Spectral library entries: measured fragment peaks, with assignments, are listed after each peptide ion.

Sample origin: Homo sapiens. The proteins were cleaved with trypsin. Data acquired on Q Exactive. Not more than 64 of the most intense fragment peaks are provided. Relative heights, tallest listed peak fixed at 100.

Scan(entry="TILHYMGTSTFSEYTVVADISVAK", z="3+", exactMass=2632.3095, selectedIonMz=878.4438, peakList={
    147.1126: (2, "y(1)+"),
    155.0811: 3,
    159.0916: 4,
    169.1335: 11,
    171.0762: 8,
    171.1130: 3,
    187.1434: (3, "a(2)+"),
    197.1278: (6, "b(2)-H2O+"),
    200.1394: (3, "y(2)-H2O+"),
    201.1230: (6, "y(2)-NH3+"),
    215.1395: (3, "b(2)+"),
    217.0811: 2,
    227.1748: 3,
    229.1176: 3,
    242.1131: 3,
    322.2711: 26,
    331.1972: 8,
    404.2857: 25,
    426.2648: 20,
    444.2747: 71,
    486.2402: 3,
    558.2205: 3,
    575.3228: 4,
    628.3449: (4, "b(5)+"),
    632.3595: (7, "y(6)+"),
    657.3937: 7,
    676.8501: 8,
    703.4039: (15, "y(7)+"),
    728.4308: 3,
    759.3985: 2,
    802.4656: (28, "y(8)+"),
    826.4551: 3,
    868.3800: 3,
    874.9528: 3,
    880.4163: 2,
    901.5396: (12, "y(9)+"),
    917.4573: (2, "b(8)+"),
    961.5435: 2,
    968.4772: 2,
    974.4809: 2,
    1002.5835: (15, "y(10)+"),
    1018.5378: 7,
    1031.4724: 5,
    1054.5063: 5,
    1057.4939: 4,
    1061.5314: 2,
    1087.5302: (10, "b(10)-H2O+"),
    1088.5189: 2,
    1105.5302: (4, "b(10)+"),
    1115.6115: 14,
    1115.6243: 36,
    1143.5593: 3,
    1165.6188: 3,
    1202.6483: 7,
    1231.6285: 7,
    1237.7112: 8,
    1252.5983: (4, "b(11)+"),
    1419.7115: 3,
    1468.6796: (7, "b(13)+"),
    1490.5767: 3,
    1561.6646: 11,
    1589.6633: 5,
    1722.9403: 100,
    1919.0581: 10
})
How sure: 99%